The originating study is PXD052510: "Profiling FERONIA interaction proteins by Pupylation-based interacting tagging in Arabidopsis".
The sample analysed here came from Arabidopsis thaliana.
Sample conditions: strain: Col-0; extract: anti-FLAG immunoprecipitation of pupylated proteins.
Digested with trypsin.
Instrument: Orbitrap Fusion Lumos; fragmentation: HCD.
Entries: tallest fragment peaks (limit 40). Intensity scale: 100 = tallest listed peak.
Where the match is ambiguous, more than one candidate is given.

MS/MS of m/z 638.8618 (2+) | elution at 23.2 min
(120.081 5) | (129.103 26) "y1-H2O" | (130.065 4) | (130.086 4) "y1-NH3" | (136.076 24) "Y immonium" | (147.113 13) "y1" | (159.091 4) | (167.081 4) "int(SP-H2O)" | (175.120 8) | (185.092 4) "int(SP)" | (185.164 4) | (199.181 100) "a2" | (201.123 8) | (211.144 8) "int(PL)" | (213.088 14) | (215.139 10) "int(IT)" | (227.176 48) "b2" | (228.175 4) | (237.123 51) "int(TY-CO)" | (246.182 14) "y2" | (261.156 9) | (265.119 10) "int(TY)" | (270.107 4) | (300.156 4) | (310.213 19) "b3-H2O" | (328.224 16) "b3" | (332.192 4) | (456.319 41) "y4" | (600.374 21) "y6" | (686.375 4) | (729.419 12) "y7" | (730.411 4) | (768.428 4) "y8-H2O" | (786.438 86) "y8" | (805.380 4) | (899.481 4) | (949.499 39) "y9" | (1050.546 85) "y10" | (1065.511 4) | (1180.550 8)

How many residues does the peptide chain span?
The peptide has 12 residues.

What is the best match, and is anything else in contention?
LITYGEGSPLVK
Confidence: very strong, 99%